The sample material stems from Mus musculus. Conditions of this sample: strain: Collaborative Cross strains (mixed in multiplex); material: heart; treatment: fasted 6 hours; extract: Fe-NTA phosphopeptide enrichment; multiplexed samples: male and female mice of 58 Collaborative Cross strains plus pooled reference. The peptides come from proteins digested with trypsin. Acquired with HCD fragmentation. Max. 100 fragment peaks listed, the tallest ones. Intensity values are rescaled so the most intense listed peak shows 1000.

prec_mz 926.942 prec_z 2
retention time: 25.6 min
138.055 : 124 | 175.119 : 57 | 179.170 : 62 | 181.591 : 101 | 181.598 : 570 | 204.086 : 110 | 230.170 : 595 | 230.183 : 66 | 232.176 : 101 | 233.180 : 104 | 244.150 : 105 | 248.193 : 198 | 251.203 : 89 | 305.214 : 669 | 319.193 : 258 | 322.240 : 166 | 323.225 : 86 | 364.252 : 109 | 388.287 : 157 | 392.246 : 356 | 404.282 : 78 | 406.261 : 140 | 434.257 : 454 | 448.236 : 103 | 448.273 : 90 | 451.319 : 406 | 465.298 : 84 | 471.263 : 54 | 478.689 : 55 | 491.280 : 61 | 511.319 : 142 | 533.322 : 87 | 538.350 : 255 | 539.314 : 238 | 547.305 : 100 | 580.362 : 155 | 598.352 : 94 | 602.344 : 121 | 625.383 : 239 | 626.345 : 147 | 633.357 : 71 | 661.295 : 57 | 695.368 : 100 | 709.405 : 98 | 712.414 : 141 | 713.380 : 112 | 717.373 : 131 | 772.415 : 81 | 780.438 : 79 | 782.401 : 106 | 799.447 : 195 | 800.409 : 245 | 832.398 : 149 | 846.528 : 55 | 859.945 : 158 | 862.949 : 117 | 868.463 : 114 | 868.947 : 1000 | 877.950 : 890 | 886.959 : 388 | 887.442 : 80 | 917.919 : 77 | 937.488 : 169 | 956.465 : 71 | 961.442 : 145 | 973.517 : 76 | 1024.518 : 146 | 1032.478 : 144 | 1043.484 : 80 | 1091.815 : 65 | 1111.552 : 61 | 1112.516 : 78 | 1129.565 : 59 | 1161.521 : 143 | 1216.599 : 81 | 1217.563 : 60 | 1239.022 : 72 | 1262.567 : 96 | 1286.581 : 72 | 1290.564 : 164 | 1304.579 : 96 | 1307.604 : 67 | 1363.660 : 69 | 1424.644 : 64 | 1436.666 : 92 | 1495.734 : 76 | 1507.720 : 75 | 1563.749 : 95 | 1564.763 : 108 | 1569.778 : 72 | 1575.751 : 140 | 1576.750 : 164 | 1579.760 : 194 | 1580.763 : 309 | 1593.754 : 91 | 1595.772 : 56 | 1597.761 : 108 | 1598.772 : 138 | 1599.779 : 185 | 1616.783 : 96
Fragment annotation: y1 +K(+304.21) = 451.319; y2 +S = 538.350; y3 +S = 625.383; y4 +S = 712.414; y5 +S = 799.447; b1 +(+304.21)-S = 392.246; b2 +F = 539.314; b3 +S = 626.345; b4 +S = 713.380; b5 +S = 800.409; b6 +S = 887.442; y6-H3PO4 = 868.463; y9-H3PO4 = 1129.565; y10-H3PO4 = 1216.599; y11-H3PO4 = 1363.660; b4-H2O = 695.368; b5-H2O = 782.401; b7-H3PO4 = 956.465; b10-H3PO4 = 1217.563; b11-H3PO4 = 1304.579; a1 = 364.252; a2 = 511.319; a3 = 598.352; a5 = 772.415; p-H3PO4^2+ = 877.950; whole tag = 305.214
Sequence: (+304.21)-SFSSSSS(+79.97)SSSSK(+304.21)
How sure: 95%
Lower-ranked matches: none close
Molecular formula: C61[13C]14H124N15[15N]4O32P; Calculated mass: 1851.8748 Da; Intensity explained: 33%; Backbone bonds with an ion: 11 of 11; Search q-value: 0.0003; Protein: Smoothelin (Smtn, Q921U8); Protein positions: 711-722; Taxon: Mus musculus